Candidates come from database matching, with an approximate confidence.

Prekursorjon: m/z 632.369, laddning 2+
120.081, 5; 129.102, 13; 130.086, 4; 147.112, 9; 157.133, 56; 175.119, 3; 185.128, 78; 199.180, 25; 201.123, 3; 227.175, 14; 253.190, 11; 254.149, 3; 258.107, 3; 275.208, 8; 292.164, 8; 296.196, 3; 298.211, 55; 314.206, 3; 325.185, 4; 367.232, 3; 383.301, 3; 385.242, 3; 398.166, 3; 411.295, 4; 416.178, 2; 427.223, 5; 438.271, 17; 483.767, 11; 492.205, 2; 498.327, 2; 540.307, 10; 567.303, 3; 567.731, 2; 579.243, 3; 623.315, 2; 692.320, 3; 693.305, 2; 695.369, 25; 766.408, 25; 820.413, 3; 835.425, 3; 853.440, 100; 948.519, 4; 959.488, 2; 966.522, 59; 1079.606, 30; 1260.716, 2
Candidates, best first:
1) AIIISAGAEYKK (very high, 99%)
Modifications: none
Molecular formula: C58H98N14O17
Monoisotopic mass: 1262.7234 Da
Intensity explained: 91%
Bonds covered: 8 of 11
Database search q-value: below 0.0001
Organism: Bacillus atrophaeus
Identified fragments:
ion	m/z
y1-H2O	129.10
y1-NH3	130.09
y1	147.11
a2	157.13
b2	185.13
int(II-CO)	199.18
int(IS)	201.12
int(II)	227.18
int(GAE)	258.11
y2	275.21
int(YK)	292.16
int(IIS-H2O)	296.20
b3	298.21
int(IIS)	314.21
a4	383.30
int(IISA)	385.24
b4	411.30
y8²⁺	427.22
y3	438.27
y9²⁺	483.77
b5	498.33
y10²⁺	540.31
y6	695.37
y7	766.41
y8-H2O	835.43
y8	853.44
y9-H2O	948.52
y9	966.52
y10	1079.61

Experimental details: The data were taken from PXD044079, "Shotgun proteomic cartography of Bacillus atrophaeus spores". The material is from Bacillus atrophaeus ATCC 9372. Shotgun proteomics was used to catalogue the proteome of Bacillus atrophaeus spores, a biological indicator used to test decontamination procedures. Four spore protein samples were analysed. Enzyme used for proteolysis: trypsin. The spectra were recorded on Q Exactive HF.